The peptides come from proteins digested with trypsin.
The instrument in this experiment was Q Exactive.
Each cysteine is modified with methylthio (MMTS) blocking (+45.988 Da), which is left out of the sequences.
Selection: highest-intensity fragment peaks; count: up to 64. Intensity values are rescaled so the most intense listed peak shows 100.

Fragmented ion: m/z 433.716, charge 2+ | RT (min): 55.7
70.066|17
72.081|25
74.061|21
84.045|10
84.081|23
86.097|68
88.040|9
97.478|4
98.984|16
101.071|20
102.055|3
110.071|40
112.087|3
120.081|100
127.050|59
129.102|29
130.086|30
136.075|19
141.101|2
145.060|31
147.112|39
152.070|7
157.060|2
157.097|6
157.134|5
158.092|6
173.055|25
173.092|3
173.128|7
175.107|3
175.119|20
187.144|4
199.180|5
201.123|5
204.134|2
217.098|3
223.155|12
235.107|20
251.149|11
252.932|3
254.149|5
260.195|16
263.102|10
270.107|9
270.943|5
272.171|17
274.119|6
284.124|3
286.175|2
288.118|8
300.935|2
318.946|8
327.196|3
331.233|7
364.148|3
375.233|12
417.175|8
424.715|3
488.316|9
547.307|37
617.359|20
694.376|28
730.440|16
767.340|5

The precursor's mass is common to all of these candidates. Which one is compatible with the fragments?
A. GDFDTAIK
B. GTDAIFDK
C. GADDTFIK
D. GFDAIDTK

Answer: A
Matching b and y ions: 6 for A, 1 for B, 2 for C and 2 for D.

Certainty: very strong
Ions assigned:
| m/z | ion |
|---|---|
| 147.112 | y1 +K |
| 260.195 | y2 +I |
| 331.233 | y3 +A |
| 547.307 | y5 +DT |
| 694.376 | y6 +F |
| 173.055 | b2 +GD |
| 129.102 | y1-H2O |
| 130.086 | y1-NH3 |
| 145.060 | a2 |
| 424.715 | precursor-H2O^2+ |
| 173.092 | internal TA |
| 235.107 | internal DF-CO |
| 263.102 | internal DF |
| 270.107 | internal DTA-H2O |
| 286.175 | internal TAI |
| 288.118 | internal DTA |
| 364.148 | internal FDT |
| 74.061 | imm. T |
| 84.081 | imm. K-NH3 |
| 86.097 | imm. L/I |
| 88.040 | imm. D |
| 120.081 | imm. F |